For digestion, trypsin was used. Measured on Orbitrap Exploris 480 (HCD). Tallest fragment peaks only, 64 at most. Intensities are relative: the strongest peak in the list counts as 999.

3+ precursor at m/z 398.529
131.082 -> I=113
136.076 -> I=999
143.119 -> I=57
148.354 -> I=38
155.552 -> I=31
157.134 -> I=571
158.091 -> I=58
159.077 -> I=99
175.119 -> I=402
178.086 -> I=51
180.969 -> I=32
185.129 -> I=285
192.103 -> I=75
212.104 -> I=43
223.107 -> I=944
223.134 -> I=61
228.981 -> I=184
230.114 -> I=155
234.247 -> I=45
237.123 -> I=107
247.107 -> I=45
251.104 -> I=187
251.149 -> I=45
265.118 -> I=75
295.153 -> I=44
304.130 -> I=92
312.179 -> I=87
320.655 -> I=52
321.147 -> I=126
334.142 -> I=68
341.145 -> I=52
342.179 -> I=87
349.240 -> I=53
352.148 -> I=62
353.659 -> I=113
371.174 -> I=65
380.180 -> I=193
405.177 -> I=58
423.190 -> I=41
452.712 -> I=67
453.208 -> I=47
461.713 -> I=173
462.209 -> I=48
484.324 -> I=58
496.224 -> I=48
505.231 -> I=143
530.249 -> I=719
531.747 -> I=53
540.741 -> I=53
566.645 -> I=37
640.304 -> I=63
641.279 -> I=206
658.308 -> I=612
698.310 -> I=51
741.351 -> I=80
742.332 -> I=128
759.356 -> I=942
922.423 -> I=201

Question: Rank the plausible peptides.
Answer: IASYTQMSHR (99%)

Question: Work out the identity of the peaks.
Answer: internal AS-CO (131.08), immonium Y (136.08), a2 (157.13), y1-NH3 (158.09), internal AS (159.08), y1 (175.12), b2 (185.13), internal TQ-H2O (212.10), internal SY-CO (223.11), internal TQ (230.11), internal YT-CO (237.12), internal YT-H2O (247.11), internal SY (251.10), internal YT (265.12), y2-NH3 (295.15), y2 (312.18), y5-H2O++ (320.66), y5-NH3++ (321.15), internal SYT-H2O (334.14), internal SYT (352.15), y6-H2O++ (371.17), y6++ (380.18), internal ASYT (423.19), y7-H2O++ (452.71), y7-NH3++ (453.21), y7++ (461.71), y8-H2O++ (496.22), y8++ (505.23), y4 (530.25), y9-H2O++ (531.75), y9++ (540.74), y5-H2O (640.30), y5-NH3 (641.28), y5 (658.31), y6-H2O (741.35), y6-NH3 (742.33), y6 (759.36), y7 (922.42)